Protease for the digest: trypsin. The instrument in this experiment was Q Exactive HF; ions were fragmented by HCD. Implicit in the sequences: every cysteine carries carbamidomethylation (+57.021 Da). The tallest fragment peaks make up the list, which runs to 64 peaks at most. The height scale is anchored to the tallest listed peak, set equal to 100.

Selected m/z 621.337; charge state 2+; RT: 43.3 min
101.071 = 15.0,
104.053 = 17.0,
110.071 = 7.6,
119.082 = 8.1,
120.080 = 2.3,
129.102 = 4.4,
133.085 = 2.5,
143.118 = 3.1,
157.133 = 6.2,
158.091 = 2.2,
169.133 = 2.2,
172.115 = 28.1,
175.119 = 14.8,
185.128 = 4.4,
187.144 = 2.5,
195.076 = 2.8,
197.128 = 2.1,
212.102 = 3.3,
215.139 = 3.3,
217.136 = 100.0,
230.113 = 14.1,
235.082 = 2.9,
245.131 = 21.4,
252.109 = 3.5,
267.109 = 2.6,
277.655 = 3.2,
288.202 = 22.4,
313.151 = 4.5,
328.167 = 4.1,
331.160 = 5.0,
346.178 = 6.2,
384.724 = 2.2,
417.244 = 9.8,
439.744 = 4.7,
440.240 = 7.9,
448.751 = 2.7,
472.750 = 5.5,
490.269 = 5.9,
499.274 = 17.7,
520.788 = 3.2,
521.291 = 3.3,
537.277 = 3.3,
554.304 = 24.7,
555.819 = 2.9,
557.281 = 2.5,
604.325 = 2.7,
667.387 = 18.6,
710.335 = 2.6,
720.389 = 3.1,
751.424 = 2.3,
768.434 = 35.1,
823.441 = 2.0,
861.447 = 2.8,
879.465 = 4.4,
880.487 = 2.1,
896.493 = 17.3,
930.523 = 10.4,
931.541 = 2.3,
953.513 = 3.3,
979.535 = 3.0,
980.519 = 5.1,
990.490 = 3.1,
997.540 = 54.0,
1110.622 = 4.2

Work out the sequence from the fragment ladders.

The neutral mass of the precursor (m/z 621.337, 2+) is 1240.659 Da.

y series (read from the C-terminus; start 19.018, water plus a proton):
y1 175.119: +156.101 = R
y2 288.202: +113.083 = L/I
y3 417.244: +129.042 = E
y4 554.304: +137.060 = H
y5 667.387: +113.083 = L/I
y6 768.434: +101.047 = T
y7 896.493: +128.059 = Q
y8 997.540: +101.047 = T
y9 1110.622: +113.082 = L/I
The whole peptide (MH+) lies 131.04 above the last y ion, matching M

b ladder as read from the N-terminus, with a proton (1.007) as the base:
b2 245.131: +244.124 = a gap that could be F + P, or L/I + M
b3 346.178: +101.047 = T

The spectrum is assigned to MITQTLHELR, calculated mass 1240.660 Da. The steps do not tell L from I, so the letters chosen there are not shown by the ladders.

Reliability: 99%
Interpreted peaks: 101.071: immonium Q, 104.053: immonium M, 110.071: immonium H, 158.091: y(1)-NH3+, 175.119: y(1)+, 187.144: int(IT-CO), 197.128: int(IT-H2O), 212.102: int(TQ-H2O), 215.139: int(IT), 217.136: a(2)+, 230.113: int(TQ), 245.131: b(2)+, 267.109: int(HE), 288.202: y(2)+, 313.151: int(TQT-H2O), 328.167: b(3)-H2O+, 331.160: int(TQT), 346.178: b(3)+, 384.724: y(6)++, 417.244: y(3)+, 439.744: y(7)-H2O++, 440.240: y(7)-NH3++, 448.751: y(7)++, 490.269: y(8)-H2O++, 499.274: y(8)++, 537.277: y(4)-NH3+, 554.304: y(4)+, 555.819: y(9)++, 667.387: y(5)+, 768.434: y(6)+, 879.465: y(7)-NH3+, 896.493: y(7)+, 979.535: y(8)-H2O+, 980.519: y(8)-NH3+, 997.540: y(8)+, 1110.622: y(9)+